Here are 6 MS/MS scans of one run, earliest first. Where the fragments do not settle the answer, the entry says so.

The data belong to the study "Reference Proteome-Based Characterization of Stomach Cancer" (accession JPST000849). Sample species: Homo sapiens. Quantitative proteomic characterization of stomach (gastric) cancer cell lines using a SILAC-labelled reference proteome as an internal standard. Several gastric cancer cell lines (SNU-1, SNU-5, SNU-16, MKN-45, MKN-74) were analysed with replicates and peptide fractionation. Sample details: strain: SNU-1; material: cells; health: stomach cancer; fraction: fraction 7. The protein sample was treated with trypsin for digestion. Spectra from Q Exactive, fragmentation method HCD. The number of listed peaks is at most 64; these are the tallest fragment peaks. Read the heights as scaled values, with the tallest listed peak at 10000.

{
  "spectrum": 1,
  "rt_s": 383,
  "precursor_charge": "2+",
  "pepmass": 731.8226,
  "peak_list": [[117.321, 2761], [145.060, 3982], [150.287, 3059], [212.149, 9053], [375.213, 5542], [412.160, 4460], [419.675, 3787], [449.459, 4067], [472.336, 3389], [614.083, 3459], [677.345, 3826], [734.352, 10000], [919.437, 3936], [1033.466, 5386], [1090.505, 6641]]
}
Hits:
* GSGGGGGGGGQGSTNYGK(+8.01), probability 0.90
Molecular formula: C50[13C]6H87N19[15N]2O25 | Explained intensity: 72% | Backbone bonds with an ion: 8 of 17 | Measured neutral mass: 1461.631 Da
Annotation:
145.060 → b2+
212.149 → y2+
375.213 → y3+
412.160 → b7-H2O+
677.345 → y6+
734.352 → y7+
919.437 → y9+
1033.466 → y11+
1090.505 → y12+

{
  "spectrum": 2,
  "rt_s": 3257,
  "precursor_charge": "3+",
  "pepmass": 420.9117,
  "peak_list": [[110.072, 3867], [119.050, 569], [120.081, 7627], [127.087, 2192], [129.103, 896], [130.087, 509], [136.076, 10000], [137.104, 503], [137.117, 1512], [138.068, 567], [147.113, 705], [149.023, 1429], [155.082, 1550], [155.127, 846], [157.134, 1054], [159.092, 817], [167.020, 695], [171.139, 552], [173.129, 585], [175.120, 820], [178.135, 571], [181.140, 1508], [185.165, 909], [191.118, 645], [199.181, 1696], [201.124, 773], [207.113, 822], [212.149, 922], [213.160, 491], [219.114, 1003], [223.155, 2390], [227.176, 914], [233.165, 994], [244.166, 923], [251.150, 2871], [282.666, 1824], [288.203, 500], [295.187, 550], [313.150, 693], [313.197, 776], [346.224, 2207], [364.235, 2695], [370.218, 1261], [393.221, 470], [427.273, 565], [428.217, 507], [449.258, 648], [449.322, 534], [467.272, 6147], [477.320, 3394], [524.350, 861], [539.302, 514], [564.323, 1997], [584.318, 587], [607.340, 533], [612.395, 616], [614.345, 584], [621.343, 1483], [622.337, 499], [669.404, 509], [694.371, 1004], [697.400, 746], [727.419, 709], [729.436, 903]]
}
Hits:
* HILLYGPPGTGK(+8.01), probability 0.50
* HLLLYGPPGTGK(+8.01), probability 0.50
Measured neutral mass: 1259.713 Da
Annotation (first sequence):
110.072 → Imm-H
127.087 → internal-GP-CO
136.076 → Imm-Y
137.117 → y1-H2O+
155.082 → internal-GP
155.127 → y1+
199.181 → internal-IL-CO
212.149 → y2+
223.155 → a2+
227.176 → internal-IL
251.150 → b2+
282.666 → y6++
295.187 → y3-H2O+
313.150 → internal-PGTG
313.197 → y3+
346.224 → b3-H2O+
364.235 → b3+
370.218 → y4+
449.322 → a4+
467.272 → y5+
477.320 → b4+
564.323 → y6+
621.343 → y7+
697.400 → b6+

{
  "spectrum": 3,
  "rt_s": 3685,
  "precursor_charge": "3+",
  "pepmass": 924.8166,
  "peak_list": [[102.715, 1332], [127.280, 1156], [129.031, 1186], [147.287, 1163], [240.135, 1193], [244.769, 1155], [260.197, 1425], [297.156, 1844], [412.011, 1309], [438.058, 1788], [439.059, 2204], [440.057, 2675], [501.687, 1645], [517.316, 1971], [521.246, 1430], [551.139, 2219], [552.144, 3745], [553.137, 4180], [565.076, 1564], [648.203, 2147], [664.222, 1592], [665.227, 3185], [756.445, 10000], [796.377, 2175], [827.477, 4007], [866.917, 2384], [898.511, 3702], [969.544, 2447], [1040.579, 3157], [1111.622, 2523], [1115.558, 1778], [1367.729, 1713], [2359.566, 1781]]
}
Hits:
* FPAQVPSAHQPSASGGAAAAAAAPAAPAAPR(+6.02), probability 0.90
Molecular formula: C115[13C]6H188N38O37 | Explained intensity: 43% | Backbone bonds with an ion: 9 of 30 | Measured neutral mass: 2771.428 Da
Annotation:
517.316 → y5+
756.445 → y8+
827.477 → y9+
866.917 → b19++
898.511 → y10+
969.544 → y11+
1040.579 → y12+
1111.622 → y13+
1115.558 → y26++
1367.729 → y17+

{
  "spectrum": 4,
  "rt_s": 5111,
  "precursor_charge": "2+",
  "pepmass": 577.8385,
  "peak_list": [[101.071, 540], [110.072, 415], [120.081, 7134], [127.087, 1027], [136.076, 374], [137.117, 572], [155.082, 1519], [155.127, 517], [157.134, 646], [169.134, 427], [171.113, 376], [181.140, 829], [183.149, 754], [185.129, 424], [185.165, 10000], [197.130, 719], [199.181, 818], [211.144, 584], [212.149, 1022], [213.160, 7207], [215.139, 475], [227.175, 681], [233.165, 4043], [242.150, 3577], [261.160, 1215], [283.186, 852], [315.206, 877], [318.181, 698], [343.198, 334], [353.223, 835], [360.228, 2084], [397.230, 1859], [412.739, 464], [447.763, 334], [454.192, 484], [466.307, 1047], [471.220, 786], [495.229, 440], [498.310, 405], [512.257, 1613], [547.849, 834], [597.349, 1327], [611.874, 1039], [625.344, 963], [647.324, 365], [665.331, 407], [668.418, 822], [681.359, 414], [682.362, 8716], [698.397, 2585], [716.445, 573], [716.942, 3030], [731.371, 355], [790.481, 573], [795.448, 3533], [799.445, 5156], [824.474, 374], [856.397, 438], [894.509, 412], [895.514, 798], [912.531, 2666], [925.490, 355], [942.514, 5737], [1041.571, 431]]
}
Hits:
* LVFLGLDNAGK(+8.01), probability 0.99
Molecular formula: C47[13C]6H87N11[15N]2O15 | Explained intensity: 59% | Backbone bonds with an ion: 9 of 10 | Measured neutral mass: 1153.662 Da
Annotation:
120.081 → Imm-F
137.117 → y1-H2O+
155.127 → y1+
171.113 → internal-LG
185.165 → a2+
212.149 → y2+
213.160 → b2+
233.165 → internal-FL-CO
261.160 → internal-FL
283.186 → y3+
318.181 → internal-FLG
360.228 → b3+
397.230 → y4+
495.229 → y5-NH3+
512.257 → y5+
625.344 → y6+
665.331 → y7-NH3+
682.362 → y7+
795.448 → y8+
925.490 → y9-NH3+
942.514 → y9+

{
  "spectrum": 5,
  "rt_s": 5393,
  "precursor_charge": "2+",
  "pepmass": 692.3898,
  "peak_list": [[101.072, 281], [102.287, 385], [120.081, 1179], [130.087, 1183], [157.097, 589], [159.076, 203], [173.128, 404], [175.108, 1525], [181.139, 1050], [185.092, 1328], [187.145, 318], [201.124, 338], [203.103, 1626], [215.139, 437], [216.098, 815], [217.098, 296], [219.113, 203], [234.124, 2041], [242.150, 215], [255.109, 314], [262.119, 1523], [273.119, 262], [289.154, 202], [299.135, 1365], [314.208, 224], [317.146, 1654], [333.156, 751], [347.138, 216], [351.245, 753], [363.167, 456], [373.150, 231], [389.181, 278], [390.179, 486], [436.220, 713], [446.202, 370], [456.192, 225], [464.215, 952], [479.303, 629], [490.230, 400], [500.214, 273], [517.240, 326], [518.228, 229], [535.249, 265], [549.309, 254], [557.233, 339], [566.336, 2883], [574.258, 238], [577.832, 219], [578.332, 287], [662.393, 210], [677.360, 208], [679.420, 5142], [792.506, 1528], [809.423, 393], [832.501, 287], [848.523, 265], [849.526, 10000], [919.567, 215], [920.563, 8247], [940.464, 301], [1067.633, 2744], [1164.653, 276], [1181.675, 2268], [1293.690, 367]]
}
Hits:
* TTNFAGILSQGLR(+6.02), probability 0.99
Molecular formula: C54[13C]6H100N18O19 | Explained intensity: 88% | Backbone bonds with an ion: 10 of 12 | Measured neutral mass: 1382.765 Da
Annotation:
101.072 → Imm-Q
120.081 → Imm-F
173.128 → internal-LS-CO
175.108 → a2+
181.139 → y1+
185.092 → b2-H2O+
201.124 → internal-LS
203.103 → b2+
216.098 → internal-TN
219.113 → internal-FA
234.124 → internal-NF-CO
242.150 → internal-AGI
255.109 → internal-SQG-H2O
262.119 → internal-NF
273.119 → internal-SQG
289.154 → a3+
299.135 → b3-H2O+
314.208 → internal-ILS
317.146 → b3+
333.156 → internal-NFA
351.245 → y3+
363.167 → internal-TNF
390.179 → internal-NFAG
436.220 → a4+
446.202 → b4-H2O+
464.215 → b4+
479.303 → y4+
517.240 → b5-H2O+
518.228 → b5-NH3+
535.249 → b5+
549.309 → y5-NH3+
566.336 → y5+
574.258 → b6-H2O+
662.393 → y6-NH3+
679.420 → y6+
792.506 → y7+
832.501 → y8-NH3+
849.526 → y8+
920.563 → y9+
1067.633 → y10+
1164.653 → y11-NH3+
1181.675 → y11+

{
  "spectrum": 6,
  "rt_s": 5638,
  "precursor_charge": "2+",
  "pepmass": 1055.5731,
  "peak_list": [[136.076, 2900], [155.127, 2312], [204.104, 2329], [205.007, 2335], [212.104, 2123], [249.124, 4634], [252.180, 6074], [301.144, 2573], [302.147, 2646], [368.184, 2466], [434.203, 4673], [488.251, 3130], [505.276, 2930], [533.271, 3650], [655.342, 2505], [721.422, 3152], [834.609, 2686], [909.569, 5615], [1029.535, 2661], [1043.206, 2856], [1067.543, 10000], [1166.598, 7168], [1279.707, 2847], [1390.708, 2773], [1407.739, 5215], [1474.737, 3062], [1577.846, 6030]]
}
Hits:
* FTANVGIQIVGDDLTVTNPK(+8.01), probability 0.90
Molecular formula: C87[13C]6H152N22[15N]2O31 | Explained intensity: 62% | Backbone bonds with an ion: 9 of 19 | Measured neutral mass: 2109.132 Da
Annotation:
155.127 → y1+
212.104 → internal-NP
249.124 → b2+
252.180 → y2+
302.147 → b3-H2O+
434.203 → b4+
505.276 → a5+
533.271 → b5+
1067.543 → y10+
1166.598 → y11+
1279.707 → y12+
1390.708 → y13-NH3+
1407.739 → y13+
1577.846 → y15+